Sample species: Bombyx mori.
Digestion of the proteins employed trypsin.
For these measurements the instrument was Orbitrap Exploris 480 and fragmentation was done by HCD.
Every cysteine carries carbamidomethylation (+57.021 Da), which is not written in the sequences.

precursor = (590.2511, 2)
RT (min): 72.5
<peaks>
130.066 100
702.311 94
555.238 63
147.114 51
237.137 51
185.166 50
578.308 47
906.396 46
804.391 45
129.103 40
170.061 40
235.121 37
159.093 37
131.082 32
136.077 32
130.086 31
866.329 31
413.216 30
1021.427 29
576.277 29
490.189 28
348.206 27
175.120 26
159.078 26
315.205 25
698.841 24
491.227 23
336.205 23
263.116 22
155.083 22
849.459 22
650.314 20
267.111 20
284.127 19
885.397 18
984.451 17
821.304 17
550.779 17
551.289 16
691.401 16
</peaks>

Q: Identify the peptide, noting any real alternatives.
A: ASDGFFGCYR
Match confidence: secure
Could also be: n/a

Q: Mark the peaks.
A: 131.082 [a2], 136.077 [imm. Y], 159.078 [b2], 175.120 [y1], 555.238 [y4], 702.311 [y5], 906.396 [y7], 1021.427 [y8]

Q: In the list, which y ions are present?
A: y1, y4, y5, y7 and y8.

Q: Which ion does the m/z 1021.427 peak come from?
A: The ion at m/z 1021.427 is y8, corresponding to the last 8 residues (DGFFGCYR), charge 1+.